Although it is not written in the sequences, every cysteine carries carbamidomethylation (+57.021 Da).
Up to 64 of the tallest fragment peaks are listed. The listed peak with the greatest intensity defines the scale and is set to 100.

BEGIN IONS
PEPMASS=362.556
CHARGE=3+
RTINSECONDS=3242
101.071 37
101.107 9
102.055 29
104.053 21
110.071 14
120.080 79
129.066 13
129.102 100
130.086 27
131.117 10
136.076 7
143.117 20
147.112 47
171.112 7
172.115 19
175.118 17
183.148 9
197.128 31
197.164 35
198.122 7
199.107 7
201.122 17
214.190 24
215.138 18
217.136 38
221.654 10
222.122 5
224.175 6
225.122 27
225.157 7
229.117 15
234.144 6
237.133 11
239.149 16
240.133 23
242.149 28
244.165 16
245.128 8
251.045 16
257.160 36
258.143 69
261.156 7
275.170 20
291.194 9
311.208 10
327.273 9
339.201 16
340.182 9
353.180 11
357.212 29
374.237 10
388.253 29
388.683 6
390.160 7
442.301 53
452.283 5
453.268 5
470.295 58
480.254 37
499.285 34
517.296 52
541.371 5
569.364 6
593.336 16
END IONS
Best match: KILDVEQIK (55%); KILDVEIQK (40%)
Ion assignments, assuming the first:
ion	m/z
y1+	147.112
y3+	388.253
y4+	517.296
b4+	470.295
b5+	569.364
y1-H2O+	129.102
y1-NH3+	130.086
y4-H2O+	499.285
b2-H2O+	224.175
b2-NH3+	225.157
b4-H2O+	452.283
b4-NH3+	453.268
a1+	101.107
a2+	214.190
a3+	327.273
a4+	442.301
a5+	541.371
Q immonium	101.071
E immonium	102.055

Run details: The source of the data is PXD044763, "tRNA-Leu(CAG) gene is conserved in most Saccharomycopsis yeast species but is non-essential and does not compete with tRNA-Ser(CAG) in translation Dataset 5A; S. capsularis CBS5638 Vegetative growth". organism=Saccharomycopsis capsularis. Recorded for this sample: strain: CBS5638; material: cells; time: 3 days (vegetative growth); medium: YPD agar. The enzyme used for digestion was trypsin. MS instrument: Q Exactive | fragmentation: HCD.